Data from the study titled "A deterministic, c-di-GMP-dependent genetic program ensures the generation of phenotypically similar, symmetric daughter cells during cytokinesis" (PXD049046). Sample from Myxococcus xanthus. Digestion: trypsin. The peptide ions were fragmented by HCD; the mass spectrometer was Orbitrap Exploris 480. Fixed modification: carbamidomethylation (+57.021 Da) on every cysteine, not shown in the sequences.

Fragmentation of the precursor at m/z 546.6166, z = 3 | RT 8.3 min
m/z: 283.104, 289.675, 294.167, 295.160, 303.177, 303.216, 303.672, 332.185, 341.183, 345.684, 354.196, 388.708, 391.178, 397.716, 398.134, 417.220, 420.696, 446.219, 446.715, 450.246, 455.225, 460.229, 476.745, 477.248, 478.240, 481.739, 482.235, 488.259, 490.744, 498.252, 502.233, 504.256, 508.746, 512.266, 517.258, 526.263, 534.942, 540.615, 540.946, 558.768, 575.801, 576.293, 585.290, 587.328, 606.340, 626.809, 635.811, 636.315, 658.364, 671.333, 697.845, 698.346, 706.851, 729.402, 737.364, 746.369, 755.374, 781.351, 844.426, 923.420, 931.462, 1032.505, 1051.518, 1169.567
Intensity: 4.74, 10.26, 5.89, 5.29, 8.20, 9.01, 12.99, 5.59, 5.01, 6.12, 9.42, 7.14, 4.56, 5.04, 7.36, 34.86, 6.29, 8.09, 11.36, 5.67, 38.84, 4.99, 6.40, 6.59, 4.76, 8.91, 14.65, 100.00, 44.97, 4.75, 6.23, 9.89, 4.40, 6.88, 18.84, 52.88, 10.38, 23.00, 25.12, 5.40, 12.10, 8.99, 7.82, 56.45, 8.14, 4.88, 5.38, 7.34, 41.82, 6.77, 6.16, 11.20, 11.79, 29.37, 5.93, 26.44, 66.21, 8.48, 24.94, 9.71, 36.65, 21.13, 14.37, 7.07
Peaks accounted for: y3 +AGR = 303.177, y4 +N = 417.220, y5 +A = 488.259, y6 +V = 587.328, y6++ = 294.167, y7 +A = 658.364, y8 +A = 729.402, y9 +D = 844.426, y10 +S = 931.462, y11 +T = 1032.505, y12 +H = 1169.567, y12++ = 585.290, y13++ +T = 635.811, y14++ +A = 671.333, y15++ +A = 706.851, y16++ +P = 755.374, b6 = 606.340, b6++ = 303.672, b7++ +T = 354.196, b8++ +S = 397.716, b9++ +D = 455.225, b10++ +A = 490.744, b11 +A = 1051.518, b11++ = 526.263, b12++ +V = 575.801, y13-H2O++ = 626.809, y15-H2O++ = 697.845, y16-H2O++ = 746.369, b6-NH3++ = 295.160, b7-NH3++ = 345.684, b8-H2O++ = 388.708, b9-H2O++ = 446.219, b9-NH3++ = 446.715, b10-H2O++ = 481.739, b10-NH3++ = 482.235, b11-H2O++ = 517.258, prec-H2O+++ = 540.615, prec-NH3+++ = 540.946, internal PAAT = 341.183, internal PAATH = 478.240, y13++ iso1 = 636.315
Proposed peptides:
1. KPAATHTSDAAVANAGR (prob. 99%)
Modifications: none
Calculated monoisotopic mass: 1636.8281 Da
Error: -0.1 ppm
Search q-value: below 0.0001
Species: Myxococcus xanthus